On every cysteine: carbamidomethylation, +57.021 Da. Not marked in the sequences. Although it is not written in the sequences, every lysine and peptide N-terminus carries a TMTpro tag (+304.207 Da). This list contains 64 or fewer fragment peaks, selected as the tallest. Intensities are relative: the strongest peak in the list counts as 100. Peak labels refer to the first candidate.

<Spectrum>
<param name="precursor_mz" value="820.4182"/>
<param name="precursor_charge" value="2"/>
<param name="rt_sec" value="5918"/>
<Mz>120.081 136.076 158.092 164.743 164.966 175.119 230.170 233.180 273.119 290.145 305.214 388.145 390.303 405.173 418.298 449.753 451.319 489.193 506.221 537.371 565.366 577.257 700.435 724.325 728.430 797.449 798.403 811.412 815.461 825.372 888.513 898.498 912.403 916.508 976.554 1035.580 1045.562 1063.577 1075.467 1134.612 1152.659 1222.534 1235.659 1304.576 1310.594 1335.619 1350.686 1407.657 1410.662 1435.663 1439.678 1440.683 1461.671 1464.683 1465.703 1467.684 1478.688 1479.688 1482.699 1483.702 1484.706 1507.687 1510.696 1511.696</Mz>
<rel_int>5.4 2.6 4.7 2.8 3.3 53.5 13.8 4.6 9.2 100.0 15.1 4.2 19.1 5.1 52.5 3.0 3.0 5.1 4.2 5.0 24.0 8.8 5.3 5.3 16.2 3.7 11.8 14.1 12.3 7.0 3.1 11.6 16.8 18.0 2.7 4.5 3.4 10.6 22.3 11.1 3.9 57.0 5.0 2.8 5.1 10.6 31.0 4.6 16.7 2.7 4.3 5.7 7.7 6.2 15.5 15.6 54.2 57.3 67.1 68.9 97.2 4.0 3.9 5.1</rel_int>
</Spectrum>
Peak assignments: 175.119 (y_1 +R) | 290.145 (y_2 +D) | 405.173 (y_3 +D) | 506.221 (y_4 +T) | 577.257 (y_5 +A) | 724.325 (y_6 +F) | 825.372 (y_7 +T) | 912.403 (y_8 +S) | 1075.467 (y_9 +Y) | 1222.534 (y_10 +F) | 418.298 (b_1 +L) | 565.366 (b_2 +F) | 728.430 (b_3 +Y) | 815.461 (b_4 +S) | 916.508 (b_5 +T) | 1063.577 (b_6 +F) | 1134.612 (b_7 +A) | 1235.659 (b_8 +T) | 1350.686 (b_9 +D) | 1465.703 (b_10 +D) | 158.092 (y_1-NH3) | 273.119 (y_2-NH3) | 388.145 (y_3-NH3) | 489.193 (y_4-NH3) | 797.449 (b_4-H2O) | 898.498 (b_5-H2O) | 1045.562 (b_6-H2O) | 390.303 (a_1) | 537.371 (a_2) | 700.435 (a_3) | 888.513 (a_5) | 1035.580 (a_6) | 811.412 (precursor-H2O^2+) | 120.081 (immonium F) | 136.076 (immonium Y) | 305.214 (cleaved tag)
First choice: LFYSTFATDDR
Est. probability: 99%
Modified residues: only the fixed ones; Formula: C69[13C]7H111N15[15N]2O23; Precursor error: +0.3 ppm; Share of listed intensity explained: 55%; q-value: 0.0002; Protein match: Enoyl-CoA hydratase, mitochondrial (ECHS1, P30084); Position in protein: 262-272; Species: Homo sapiens; Precursor neutral mass: 1638.822 Da; Order not fixed by the main ion series: none

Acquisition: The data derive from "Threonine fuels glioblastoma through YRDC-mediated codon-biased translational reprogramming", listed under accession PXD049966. The sample was prepared from Homo sapiens. Recorded for this sample: strain: GSC456; material: glioblastoma stem cells; health: glioblastoma; fraction: 04. Enzyme used for proteolysis: trypsin. Instrument: Orbitrap Fusion Lumos (fragmentation by HCD).